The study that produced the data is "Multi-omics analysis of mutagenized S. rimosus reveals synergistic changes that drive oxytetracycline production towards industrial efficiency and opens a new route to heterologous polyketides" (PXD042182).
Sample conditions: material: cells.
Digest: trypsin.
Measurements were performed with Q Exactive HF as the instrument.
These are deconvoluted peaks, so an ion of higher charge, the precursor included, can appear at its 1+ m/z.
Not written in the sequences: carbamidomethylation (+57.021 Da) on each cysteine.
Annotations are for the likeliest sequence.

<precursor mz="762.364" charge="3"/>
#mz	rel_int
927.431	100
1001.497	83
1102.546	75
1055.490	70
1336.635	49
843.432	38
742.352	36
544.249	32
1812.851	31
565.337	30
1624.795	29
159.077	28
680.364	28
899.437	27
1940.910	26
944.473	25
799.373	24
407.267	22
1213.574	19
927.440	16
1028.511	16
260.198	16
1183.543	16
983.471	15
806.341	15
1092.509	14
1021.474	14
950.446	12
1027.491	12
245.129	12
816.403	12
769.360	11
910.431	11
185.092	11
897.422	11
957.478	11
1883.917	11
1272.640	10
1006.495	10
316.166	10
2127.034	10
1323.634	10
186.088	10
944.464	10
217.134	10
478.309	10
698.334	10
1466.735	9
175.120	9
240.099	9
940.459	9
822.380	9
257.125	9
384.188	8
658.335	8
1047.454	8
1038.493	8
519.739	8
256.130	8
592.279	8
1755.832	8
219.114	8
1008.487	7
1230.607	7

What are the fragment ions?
[(260.198, "y2"), (407.267, "y3"), (478.309, "y4"), (565.337, "y5"), (680.364, "y6"), (843.432, "y7"), (944.473, "y8"), (1001.497, "y9"), (1102.546, "y10"), (1230.607, "y11"), (2127.034, "y19"), (159.077, "b2"), (544.249, "b5"), (742.352, "b7"), (799.373, "b8"), (927.431, "b9"), (1055.490, "b10"), (1183.543, "b11"), (592.279, "b11++"), (1213.574, "y11-NH3"), (519.739, "b10-NH3++"), (245.129, "a3"), (899.437, "a9"), (1027.491, "a10"), (186.088, "AN internal"), (219.114, "AF internal"), (256.130, "PTG internal"), (257.125, "QQ internal"), (384.188, "PTGQ internal")]

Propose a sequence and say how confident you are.
SANDRPTGQQQTGTYDSAFLK (0.99)

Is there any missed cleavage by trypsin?
Missed cleavages: none.

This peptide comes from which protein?
Uroporphyrinogen decarboxylase (hemE, A0ABY3Z152), residues 2 to 22.